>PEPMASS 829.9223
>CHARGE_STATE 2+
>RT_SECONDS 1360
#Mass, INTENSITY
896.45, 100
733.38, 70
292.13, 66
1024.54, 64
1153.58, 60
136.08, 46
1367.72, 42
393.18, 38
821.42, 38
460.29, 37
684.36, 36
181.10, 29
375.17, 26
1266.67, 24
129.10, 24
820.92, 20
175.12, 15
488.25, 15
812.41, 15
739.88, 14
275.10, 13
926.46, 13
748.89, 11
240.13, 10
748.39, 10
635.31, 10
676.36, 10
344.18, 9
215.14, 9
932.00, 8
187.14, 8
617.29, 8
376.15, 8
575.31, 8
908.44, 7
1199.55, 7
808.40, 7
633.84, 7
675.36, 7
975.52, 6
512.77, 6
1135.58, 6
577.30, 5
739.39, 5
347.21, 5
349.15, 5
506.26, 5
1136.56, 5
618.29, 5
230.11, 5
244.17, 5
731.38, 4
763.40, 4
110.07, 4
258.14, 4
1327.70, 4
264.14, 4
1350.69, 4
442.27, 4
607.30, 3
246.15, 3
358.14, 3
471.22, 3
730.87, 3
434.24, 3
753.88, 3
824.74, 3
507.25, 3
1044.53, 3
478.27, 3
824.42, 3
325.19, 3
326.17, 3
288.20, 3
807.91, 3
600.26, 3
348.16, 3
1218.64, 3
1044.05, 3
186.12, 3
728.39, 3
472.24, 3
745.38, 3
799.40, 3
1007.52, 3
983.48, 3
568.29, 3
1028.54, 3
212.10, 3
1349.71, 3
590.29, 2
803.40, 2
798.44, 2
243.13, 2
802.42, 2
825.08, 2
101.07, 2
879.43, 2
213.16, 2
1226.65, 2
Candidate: YQTLEKYGTDLTAR
Match confidence: secure, 99%
Explained intensity: 82% | Bonds covered: 12 of 13 | From protein: Chaperone protein ClpB (clpB, B2UQD4) | Observed mass: 1657.830 Da | Order not shown by the fragments: L11-T12
Assigned peaks: y8 = 896.45, y7 = 733.38, b2 = 292.13, y9 = 1024.54, y10 = 1153.58, imm(Y) = 136.08, y12 = 1367.72, b3 = 393.18, precursor-H2O++ 13C = 821.42, y4 = 460.29, y12++ = 684.36, b3-H2O = 375.17, y11 = 1266.67, precursor-H2O++ = 820.92, y1 = 175.12, b4-H2O = 488.25, y13-NH3++ = 739.88, b2-NH3 = 275.10, b7 = 926.46, y13++ 13C = 748.89, internal-EK-H2O = 240.13, y13++ = 748.39, b5 = 635.31, y6 = 676.36, internal-TLE = 344.18, internal-TL = 215.14, internal-TL-CO = 187.14, b5-H2O = 617.29, b3-NH3 = 376.15, y5 = 575.31, b7-H2O = 908.44, b10 = 1199.55, y11++ = 633.84, y12-H2O++ = 675.36, y9++ = 512.77, y10-H2O = 1135.58, y10++ = 577.30, y13-H2O++ = 739.39, b4 = 506.26, y10-NH3 = 1136.56, internal-QT = 230.11, b6 = 763.40, internal-EK = 258.14, a2 = 264.14, y12-NH3 = 1350.69, a5 = 607.30, y2 = 246.15, a4 = 478.27, internal-TLE-H2O = 326.17, internal-QTLE = 472.24, y9-NH3 = 1007.52, b8 = 983.48, y10-H2O++ = 568.29, internal-QT-H2O = 212.10, y12-H2O = 1349.71, internal-LE = 243.13, imm(Q) = 101.07

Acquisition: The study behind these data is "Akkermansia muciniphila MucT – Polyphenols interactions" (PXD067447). Material from Akkermansia muciniphila ATCC BAA-835 was analysed. Experimental condition: strain: MucT (ATCC BAA-835); material: cells; medium: basal medium; treatment: vehicle control; time: 21 h. Enzyme: trypsin. Fragmentation by HCD; spectra measured on Orbitrap Exploris 480.